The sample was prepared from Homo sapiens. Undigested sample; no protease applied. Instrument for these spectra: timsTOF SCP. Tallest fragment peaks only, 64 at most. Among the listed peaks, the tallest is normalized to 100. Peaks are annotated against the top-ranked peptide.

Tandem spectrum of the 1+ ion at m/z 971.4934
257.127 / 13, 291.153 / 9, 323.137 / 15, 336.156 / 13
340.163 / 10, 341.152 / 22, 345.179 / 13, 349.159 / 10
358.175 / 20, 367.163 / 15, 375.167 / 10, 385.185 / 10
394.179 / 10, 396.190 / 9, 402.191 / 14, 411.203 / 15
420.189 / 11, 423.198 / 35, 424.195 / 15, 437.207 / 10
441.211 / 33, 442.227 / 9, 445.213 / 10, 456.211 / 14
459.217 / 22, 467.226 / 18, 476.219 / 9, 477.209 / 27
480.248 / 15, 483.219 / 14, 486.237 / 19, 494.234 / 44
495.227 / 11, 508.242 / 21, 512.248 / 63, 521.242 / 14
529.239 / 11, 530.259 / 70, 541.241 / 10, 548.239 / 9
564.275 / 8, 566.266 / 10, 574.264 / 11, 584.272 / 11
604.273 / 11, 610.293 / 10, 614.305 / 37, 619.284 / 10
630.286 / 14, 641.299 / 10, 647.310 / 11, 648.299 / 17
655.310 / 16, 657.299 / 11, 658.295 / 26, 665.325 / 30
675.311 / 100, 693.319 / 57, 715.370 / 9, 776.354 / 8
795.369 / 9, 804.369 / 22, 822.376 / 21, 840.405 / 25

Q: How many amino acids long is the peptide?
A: It has 9 residues.

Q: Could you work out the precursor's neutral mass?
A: Taking the proton mass 1.00728 off the m/z and then multiplying by 1 gives 970.486 Da.

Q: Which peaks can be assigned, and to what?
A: 442.227 y3; 614.305 y5; 715.370 y6; 257.127 b3; 358.175 b4; 459.217 b5; 530.259 b6; 693.319 b7; 840.405 b8; 340.163 b4-H2O; 341.152 b4-NH3; 441.211 b5-H2O; 512.248 b6-H2O; 675.311 b7-H2O; 822.376 b8-H2O; 665.325 a7; 336.156 TAY internal; 345.179 ATTA internal; 437.207 TTAY internal; 483.219 TAYF internal

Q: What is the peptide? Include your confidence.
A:
1) GQATTAYFL - 99%

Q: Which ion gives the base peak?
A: Ion b7-H2O is the peak at m/z 675.311: the first 7 residues (GQATTAY), charge 1+ after loss of water.

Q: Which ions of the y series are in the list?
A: y3, y5 and y6.

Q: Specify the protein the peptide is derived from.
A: HLA class II histocompatibility antigen gamma chain (CD74, P04233), residues 63 to 71.